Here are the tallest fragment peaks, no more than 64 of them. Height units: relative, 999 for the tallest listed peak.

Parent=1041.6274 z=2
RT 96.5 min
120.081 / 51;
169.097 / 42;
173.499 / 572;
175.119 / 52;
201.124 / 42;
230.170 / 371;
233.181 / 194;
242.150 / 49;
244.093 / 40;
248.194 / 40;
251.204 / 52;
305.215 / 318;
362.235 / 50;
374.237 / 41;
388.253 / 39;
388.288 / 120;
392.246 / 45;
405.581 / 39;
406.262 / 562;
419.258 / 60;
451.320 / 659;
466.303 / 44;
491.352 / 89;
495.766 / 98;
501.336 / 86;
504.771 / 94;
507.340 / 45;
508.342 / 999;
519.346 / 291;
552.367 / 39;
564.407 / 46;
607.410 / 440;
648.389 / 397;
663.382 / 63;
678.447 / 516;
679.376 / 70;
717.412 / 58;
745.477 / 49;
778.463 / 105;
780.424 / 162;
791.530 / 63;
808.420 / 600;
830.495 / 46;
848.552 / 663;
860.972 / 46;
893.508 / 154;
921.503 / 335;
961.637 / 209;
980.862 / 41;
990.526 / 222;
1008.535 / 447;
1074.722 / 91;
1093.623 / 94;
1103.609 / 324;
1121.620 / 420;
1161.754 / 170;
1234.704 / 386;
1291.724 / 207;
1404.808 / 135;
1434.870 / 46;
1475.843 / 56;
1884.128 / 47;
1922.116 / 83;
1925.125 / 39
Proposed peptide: (+304.21)-TIEC(+57.02)ISLIGLAVGK(+304.21)
Est. probability: 99%
Theoretical neutral mass: 2081.2415 Da; Mass error: -0.6 ppm; Backbone bonds with an ion: 13 of 13; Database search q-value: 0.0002; Order not shown by the fragments: none
Matched peaks:
120.081 / 51 = unassigned;
169.097 / 42 = unassigned;
173.499 / 572 = unassigned;
175.119 / 52 = unassigned;
201.124 / 42 = IS internal;
230.170 / 371 = unassigned;
233.181 / 194 = unassigned;
242.150 / 49 = GLA internal;
244.093 / 40 = unassigned;
248.194 / 40 = unassigned;
251.204 / 52 = unassigned;
305.215 / 318 = tag ion;
362.235 / 50 = unassigned;
374.237 / 41 = unassigned;
388.253 / 39 = unassigned;
388.288 / 120 = unassigned;
392.246 / 45 = unassigned;
405.581 / 39 = unassigned;
406.262 / 562 = b1;
419.258 / 60 = unassigned;
451.320 / 659 = y1;
466.303 / 44 = unassigned;
491.352 / 89 = a2;
495.766 / 98 = unassigned;
501.336 / 86 = b2-H2O;
504.771 / 94 = unassigned;
507.340 / 45 = unassigned;
508.342 / 999 = y2;
519.346 / 291 = b2;
552.367 / 39 = unassigned;
564.407 / 46 = unassigned;
607.410 / 440 = y3;
648.389 / 397 = b3;
663.382 / 63 = unassigned;
678.447 / 516 = y4;
679.376 / 70 = unassigned;
717.412 / 58 = unassigned;
745.477 / 49 = unassigned;
778.463 / 105 = unassigned;
780.424 / 162 = a4;
791.530 / 63 = y5;
808.420 / 600 = b4;
830.495 / 46 = y13-NH3++;
848.552 / 663 = y6;
860.972 / 46 = unassigned;
893.508 / 154 = a5;
921.503 / 335 = b5;
961.637 / 209 = y7;
980.862 / 41 = unassigned;
990.526 / 222 = b6-H2O;
1008.535 / 447 = b6;
1074.722 / 91 = y8;
1093.623 / 94 = a7;
1103.609 / 324 = b7-H2O;
1121.620 / 420 = b7;
1161.754 / 170 = y9;
1234.704 / 386 = b8;
1291.724 / 207 = b9;
1404.808 / 135 = b10;
1434.870 / 46 = y11;
1475.843 / 56 = b11;
1884.128 / 47 = unassigned;
1922.116 / 83 = unassigned;
1925.125 / 39 = unassigned

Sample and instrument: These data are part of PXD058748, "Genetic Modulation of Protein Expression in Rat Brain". Source species: Rattus norvegicus. enzyme=trypsin. Spectra were recorded on Orbitrap Fusion using HCD fragmentation.